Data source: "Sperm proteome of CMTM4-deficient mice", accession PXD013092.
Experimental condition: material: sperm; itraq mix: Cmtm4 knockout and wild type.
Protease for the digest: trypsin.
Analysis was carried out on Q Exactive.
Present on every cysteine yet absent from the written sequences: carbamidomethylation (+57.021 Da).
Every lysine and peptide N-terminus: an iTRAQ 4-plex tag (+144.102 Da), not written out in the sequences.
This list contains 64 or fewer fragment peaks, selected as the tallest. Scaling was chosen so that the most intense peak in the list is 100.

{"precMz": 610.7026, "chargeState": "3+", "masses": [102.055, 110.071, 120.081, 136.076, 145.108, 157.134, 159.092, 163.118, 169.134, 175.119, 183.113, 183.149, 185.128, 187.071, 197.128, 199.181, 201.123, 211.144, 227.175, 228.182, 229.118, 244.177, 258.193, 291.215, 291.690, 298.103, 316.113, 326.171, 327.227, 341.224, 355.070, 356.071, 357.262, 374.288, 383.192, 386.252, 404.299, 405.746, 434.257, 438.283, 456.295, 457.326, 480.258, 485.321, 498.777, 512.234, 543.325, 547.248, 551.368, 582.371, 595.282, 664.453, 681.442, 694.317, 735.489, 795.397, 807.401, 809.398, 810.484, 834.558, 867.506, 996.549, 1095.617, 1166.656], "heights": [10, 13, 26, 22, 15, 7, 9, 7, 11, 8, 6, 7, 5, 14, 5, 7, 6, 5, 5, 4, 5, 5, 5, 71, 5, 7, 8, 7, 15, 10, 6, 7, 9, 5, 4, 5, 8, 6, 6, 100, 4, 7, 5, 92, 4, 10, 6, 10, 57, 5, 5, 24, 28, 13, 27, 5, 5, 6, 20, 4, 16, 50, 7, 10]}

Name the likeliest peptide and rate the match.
{"VLQPVEGEVAILFK": "99%"}

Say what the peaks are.
immonium E at 102.055 | immonium F at 120.081 | whole tag at 145.108 | int(AI-CO) at 157.134 | int(PV-CO) at 169.134 | int(AI) at 185.128 | int(EG) at 187.071 | int(PV) at 197.128 | int(IL-CO) at 199.181 | int(VE-CO) at 201.123 | int(IL) at 227.175 | int(VE) at 229.118 | b1 at 244.177 | y1 at 291.215 | int(EGE-H2O) at 298.103 | int(EGE) at 316.113 | int(PVE) at 326.171 | b2 at 357.262 | int(PVEG) at 383.192 | y2 at 438.283 | a3 at 457.326 | b3 at 485.321 | int(PVEGE) at 512.234 | y3 at 551.368 | b4 at 582.371 | y4 at 664.453 | b5 at 681.442 | y5 at 735.489 | b6 at 810.484 | y6 at 834.558 | b7 at 867.506 | b8 at 996.549 | b9 at 1095.617 | b10 at 1166.656

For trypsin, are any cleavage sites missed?
The peptide contains none.

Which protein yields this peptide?
CD166 antigen (Alcam, Q61490), residues 176 to 189.

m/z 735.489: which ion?
The ion y5 accounts for m/z 735.489: the last 5 residues (AILFK), charge 1+.

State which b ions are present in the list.
b1, b2, b3, b4, b5, b6, b7, b8, b9 and b10.